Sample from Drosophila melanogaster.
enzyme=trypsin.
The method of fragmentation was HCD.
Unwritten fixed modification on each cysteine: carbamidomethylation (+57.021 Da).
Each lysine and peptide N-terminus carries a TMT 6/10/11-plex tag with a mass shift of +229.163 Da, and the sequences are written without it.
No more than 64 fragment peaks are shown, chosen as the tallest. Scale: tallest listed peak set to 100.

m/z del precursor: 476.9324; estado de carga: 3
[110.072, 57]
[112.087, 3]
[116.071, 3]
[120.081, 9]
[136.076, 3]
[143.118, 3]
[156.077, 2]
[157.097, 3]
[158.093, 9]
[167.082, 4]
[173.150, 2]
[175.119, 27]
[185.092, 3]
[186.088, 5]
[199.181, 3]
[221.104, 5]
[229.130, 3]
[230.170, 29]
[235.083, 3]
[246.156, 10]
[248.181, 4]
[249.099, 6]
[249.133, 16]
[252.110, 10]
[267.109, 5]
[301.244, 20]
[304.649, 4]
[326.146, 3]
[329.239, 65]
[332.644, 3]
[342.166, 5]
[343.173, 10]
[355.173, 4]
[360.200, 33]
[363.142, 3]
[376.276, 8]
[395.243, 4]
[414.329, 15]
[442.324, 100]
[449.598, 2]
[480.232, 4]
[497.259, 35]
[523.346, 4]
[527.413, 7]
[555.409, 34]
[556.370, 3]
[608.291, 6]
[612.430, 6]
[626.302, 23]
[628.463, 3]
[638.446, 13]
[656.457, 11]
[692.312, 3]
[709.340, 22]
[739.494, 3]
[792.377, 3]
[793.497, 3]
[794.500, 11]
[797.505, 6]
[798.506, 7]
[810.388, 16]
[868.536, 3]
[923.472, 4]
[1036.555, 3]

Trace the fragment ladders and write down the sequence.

Precursor (3+) at m/z 476.9324: neutral mass 1427.775 Da.

y-ion series, C-terminus onward, starting at 19.018 (water plus a proton):
y1 175.119: +156.101 = R
y2 246.156: +71.037 = A
y3 360.200: +114.044 = N
y4 497.259: +137.059 = H
y5 626.302: +129.043 = E
Step from the final y ion to the whole peptide (MH+): 802.48 = a gap, not read here

With a proton (1.007) as the starting point, the b ladder from the N-terminus reads:
b1 329.239: +328.232 = V with the terminal +229.16
b2 442.324: +113.085 = L/I
b3 555.409: +113.085 = L/I
b4 656.457: +101.048 = T

The complement of y 626.302 lies 147.03 from b 656.457: M(+15.99)

Answer: the peptide is VIITM[Oxidation]EHNAR, with calculated mass 1427.776 Da. Telling L from I takes more than these masses.

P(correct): 0.99
Explained peaks: 110.072: H immonium; 112.087: R-17 immonium; 158.093: y_1-17; 175.119: y_1; 186.088: int. NA; 229.130: y_2-17; 230.170: whole tag; 246.156: y_2; 249.099: int. EH-18; 249.133: y_4^2; 252.110: int. HN; 267.109: int. EH; 301.244: a_1; 304.649: y_5-18^2; 329.239: b_1; 343.173: y_3-17; 360.200: y_3; 414.329: a_2; 442.324: b_2; 480.232: y_4-17; 497.259: y_4; 527.413: a_3; 555.409: b_3; 608.291: y_5-18; 626.302: y_5; 628.463: a_4; 638.446: b_4-18; 656.457: b_4; 709.340: y_6-64; 739.494: b_5-64; 810.388: y_7-64; 868.536: b_6-64; 923.472: y_8-64; 1036.555: y_9-64